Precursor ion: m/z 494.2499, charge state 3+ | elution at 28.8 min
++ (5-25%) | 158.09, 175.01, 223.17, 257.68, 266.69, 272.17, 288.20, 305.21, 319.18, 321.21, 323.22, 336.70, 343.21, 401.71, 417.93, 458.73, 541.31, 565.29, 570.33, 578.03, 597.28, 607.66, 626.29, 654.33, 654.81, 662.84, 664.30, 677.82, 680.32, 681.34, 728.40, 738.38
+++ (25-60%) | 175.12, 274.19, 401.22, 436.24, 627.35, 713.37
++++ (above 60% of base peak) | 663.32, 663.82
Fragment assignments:
- 158.09: y1-NH3
- 175.12: y1
- 288.20: y2
- 305.21: intact tag
- 336.70: y5^2
- 401.22: y6^2
- 458.73: y7^2
- 541.31: y4-NH3
- 565.29: b2
- 597.28: b7^2
- 680.32: b3
What it could be:
#1 [TMTpro]-MEDENNRLR, 0.99
Modifications: a TMTpro tag on the N-terminus; Elemental formula: C53[13C]7H102N18[15N]2O21S; Monoisotopic mass: 1479.7425 Da; Bonds covered: 5 of 8; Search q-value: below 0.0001; Precursor neutral mass: 1479.728 Da

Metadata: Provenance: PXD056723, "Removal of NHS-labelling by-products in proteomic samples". The study covers Homo sapiens and Bos taurus. Sample details: strain: Expi293; material: cell line tryptic peptides; treatment: Tris quench. Digestion: trypsin. Acquired on Orbitrap Ascend with HCD.